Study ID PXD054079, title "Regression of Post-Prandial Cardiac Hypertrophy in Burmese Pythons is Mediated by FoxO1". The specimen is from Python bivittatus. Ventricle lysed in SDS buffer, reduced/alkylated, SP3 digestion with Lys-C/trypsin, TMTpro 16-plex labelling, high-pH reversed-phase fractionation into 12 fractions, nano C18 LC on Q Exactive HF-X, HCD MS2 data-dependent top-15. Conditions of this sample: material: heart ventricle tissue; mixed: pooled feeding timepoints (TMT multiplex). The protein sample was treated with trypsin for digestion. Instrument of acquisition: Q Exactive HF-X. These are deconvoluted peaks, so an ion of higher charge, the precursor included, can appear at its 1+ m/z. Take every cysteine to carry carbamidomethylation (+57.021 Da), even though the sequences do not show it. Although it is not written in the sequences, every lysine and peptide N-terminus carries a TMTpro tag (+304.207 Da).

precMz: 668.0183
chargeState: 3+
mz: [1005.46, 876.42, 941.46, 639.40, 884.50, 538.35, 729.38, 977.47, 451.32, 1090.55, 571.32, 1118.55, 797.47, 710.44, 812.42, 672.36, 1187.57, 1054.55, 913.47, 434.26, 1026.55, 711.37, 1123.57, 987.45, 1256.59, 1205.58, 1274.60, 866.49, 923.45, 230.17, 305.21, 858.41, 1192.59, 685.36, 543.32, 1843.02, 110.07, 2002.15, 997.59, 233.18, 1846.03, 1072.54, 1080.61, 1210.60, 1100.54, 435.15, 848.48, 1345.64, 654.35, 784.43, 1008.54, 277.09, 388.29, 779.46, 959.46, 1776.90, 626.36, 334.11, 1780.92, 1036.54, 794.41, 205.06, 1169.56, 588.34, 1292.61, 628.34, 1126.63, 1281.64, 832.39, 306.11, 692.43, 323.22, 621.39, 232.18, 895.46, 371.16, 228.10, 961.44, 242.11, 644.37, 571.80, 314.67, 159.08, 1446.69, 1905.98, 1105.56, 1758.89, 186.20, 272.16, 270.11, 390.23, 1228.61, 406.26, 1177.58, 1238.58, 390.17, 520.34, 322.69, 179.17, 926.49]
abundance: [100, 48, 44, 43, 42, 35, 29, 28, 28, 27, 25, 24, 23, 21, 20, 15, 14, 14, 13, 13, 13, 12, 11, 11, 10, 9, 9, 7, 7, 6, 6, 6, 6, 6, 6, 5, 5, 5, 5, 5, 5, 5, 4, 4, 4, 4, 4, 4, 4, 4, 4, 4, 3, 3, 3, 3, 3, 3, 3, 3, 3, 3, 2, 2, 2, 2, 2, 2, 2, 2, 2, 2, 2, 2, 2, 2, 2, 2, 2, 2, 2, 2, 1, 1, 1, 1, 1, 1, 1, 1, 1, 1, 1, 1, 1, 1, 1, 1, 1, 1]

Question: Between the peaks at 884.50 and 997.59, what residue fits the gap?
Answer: With a residue mass of 113.08, leucine or isoleucine (L/I) matches the gap of 113.09.

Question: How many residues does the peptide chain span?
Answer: 13 residues long.

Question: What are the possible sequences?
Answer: EHTGM(ox)EISSATSK
Match confidence: 99%

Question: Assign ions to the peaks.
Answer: 110.07 (Imm-H); 159.08 (int(TG)); 205.06 (int(GM(ox))); 277.09 (int(M(ox)E)); 305.21 (tag ion); 306.11 (int(TGM(ox))); 334.11 (int(GM(ox)E)); 390.17 (int(M(ox)EI)); 390.23 (y5-H2O 2+); 406.26 (a1); 434.26 (b1); 435.15 (int(TGM(ox)E)); 451.32 (y1); 520.34 (y2-H2O); 538.35 (y2); 543.32 (a2); 571.32 (b2); 621.39 (y3-H2O); 639.40 (y3); 644.37 (a3); 654.35 (b3-H2O); 672.36 (b3); 692.43 (y4-H2O); 710.44 (y4); 711.37 (b4-H2O); 729.38 (b4); 779.46 (y5-H2O); 797.47 (y5); 812.42 (b5-CH4SO); 858.41 (b5-H2O); 866.49 (y6-H2O); 876.42 (b5); 884.50 (y6); 941.46 (b6-CH4SO); 977.47 (a6); 987.45 (b6-H2O); 997.59 (y7); 1005.46 (b6); 1054.55 (b7-CH4SO); 1090.55 (a7); 1100.54 (b7-H2O); 1118.55 (b7); 1126.63 (y8); 1177.58 (a8); 1187.57 (b8-H2O); 1205.58 (b8); 1228.61 (b9-CH4SO); 1274.60 (b9-H2O); 1292.61 (b9); 1345.64 (b10-H2O); 1446.69 (b11-H2O)

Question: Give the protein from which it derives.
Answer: Apolipoprotein B-100 (APOB, A0A9F3QUS3), residues 4058 to 4070.

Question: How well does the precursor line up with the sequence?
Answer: Error -0.2 ppm vs. calculated m/z 668.0184.